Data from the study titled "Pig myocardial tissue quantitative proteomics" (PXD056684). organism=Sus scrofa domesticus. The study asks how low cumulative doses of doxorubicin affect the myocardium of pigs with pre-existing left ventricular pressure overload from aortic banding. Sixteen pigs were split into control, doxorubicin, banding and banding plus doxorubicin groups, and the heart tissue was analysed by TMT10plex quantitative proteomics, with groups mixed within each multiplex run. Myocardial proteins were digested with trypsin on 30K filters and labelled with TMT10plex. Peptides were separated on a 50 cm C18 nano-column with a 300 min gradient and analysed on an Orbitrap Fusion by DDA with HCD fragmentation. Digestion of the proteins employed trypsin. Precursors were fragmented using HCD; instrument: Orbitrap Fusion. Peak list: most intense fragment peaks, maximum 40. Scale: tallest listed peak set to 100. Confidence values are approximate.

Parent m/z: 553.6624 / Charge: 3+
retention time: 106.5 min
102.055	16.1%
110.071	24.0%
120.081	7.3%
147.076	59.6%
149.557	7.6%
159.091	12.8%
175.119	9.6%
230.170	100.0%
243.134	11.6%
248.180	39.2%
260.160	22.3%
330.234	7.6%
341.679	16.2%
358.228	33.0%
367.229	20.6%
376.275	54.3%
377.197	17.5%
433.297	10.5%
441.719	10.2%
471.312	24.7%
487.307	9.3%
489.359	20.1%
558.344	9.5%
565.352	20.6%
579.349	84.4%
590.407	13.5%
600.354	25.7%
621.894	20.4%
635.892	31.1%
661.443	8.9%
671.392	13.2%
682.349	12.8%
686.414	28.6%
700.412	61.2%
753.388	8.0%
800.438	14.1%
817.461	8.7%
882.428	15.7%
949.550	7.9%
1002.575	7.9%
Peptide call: (tmt)-QLEAEK(tmt)LELQ
Probability: 99%
Mass error: -0.2 ppm | Intensity explained: 57% | Bond coverage: 9 of 9 | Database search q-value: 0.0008 | Specificity: one end was not made by the enzyme
Identified fragments: 102.055 (Imm-E), 147.076 (y1), 230.170 (whole tag), 243.134 (y2-NH3), 260.160 (y2), 330.234 (a1), 358.228 (b1), 471.312 (b2), 487.307 (EK(tmt) internal), 558.344 (AEK(tmt) internal), 579.349 (b6^2), 600.354 (b3), 635.892 (b7^2), 671.392 (b4), 700.412 (b8^2), 800.438 (b5)